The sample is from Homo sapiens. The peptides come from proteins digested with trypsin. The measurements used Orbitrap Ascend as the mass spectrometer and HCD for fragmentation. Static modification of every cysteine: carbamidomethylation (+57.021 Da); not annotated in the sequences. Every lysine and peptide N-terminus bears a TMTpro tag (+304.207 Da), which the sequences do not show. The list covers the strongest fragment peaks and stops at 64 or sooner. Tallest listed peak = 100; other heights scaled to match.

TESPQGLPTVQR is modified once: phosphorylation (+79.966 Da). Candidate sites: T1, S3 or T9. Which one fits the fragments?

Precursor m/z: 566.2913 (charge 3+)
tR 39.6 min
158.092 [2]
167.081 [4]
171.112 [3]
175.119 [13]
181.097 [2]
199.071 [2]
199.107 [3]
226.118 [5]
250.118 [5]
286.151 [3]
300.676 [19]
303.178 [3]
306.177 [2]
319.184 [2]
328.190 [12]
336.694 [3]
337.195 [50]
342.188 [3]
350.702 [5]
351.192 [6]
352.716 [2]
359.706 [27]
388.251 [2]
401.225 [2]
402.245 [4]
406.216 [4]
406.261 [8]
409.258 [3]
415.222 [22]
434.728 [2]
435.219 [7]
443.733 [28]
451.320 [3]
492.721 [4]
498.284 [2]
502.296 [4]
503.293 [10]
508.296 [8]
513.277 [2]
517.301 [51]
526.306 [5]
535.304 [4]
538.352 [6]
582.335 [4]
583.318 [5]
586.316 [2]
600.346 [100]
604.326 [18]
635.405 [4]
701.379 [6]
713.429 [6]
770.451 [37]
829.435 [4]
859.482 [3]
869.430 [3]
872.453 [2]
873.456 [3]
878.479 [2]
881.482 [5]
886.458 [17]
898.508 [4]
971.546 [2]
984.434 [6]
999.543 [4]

Take b1 at 406.261 and b2 at 535.304: this evidence fits S3 and not T1. The observation of y5 2+ at 300.676, y5 at 600.346 and y7 at 770.451 is consistent with S3 and inconsistent with T9. The peptide is TES[Phospho]PQGLPTVQR; the site is S3.

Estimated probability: 99%
Peak assignments:
158.092 y1-NH3
171.112 int(GL)
175.119 y1
181.097 int(PT-H2O)
199.107 int(PT)
226.118 int(PQ)
286.151 y2-NH3
300.676 y5 2+
303.178 y2
402.245 y3
406.261 b1
498.284 y9 2+
503.293 y4
535.304 b2
582.335 y5-H2O
583.318 y5-NH3
600.346 y5
604.326 b3-H3PO4
701.379 b4-H3PO4
713.429 y6
770.451 y7
829.435 b5-H3PO4
881.482 y8-NH3
886.458 b6-H3PO4
898.508 y8
984.434 b6
999.543 b7-H3PO4